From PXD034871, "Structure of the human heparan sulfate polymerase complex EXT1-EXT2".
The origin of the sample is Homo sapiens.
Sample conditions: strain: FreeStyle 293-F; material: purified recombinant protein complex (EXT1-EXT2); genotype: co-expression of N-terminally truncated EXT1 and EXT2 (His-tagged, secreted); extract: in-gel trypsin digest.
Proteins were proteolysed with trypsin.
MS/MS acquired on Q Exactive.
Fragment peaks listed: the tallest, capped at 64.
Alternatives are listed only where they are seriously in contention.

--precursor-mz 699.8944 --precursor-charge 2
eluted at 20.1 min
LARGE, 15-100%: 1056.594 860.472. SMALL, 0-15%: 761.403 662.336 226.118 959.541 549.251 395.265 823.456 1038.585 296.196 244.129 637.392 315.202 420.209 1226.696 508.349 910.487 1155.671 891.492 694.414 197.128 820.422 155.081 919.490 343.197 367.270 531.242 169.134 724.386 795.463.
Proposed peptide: ATAVPVVVIEGESK
Estimated probability: 99%
Other contenders: nothing close
Mods: none
Precursor error: -1.7 ppm
Precursor neutral mass: 1397.774 Da
Peptide ends: one end was not made by the enzyme
Peaks accounted for: 420.209 is y4 | 549.251 is y5 | 662.336 is y6 | 761.403 is y7 | 860.472 is y8 | 959.541 is y9 | 1056.594 is y10 | 1155.671 is y11 | 1226.696 is y12 | 244.129 is b3 | 343.197 is b4 | 531.242 is y5-H2O | 1038.585 is y10-H2O | 155.081 is b2-H2O | 226.118 is b3-H2O | 315.202 is a4 | 169.134 is int(VP-CO) | 197.128 is int(VP) | 296.196 is int(VPV) | 395.265 is int(VPVV) | 508.349 is int(PVVVI) | 637.392 is int(PVVVIE)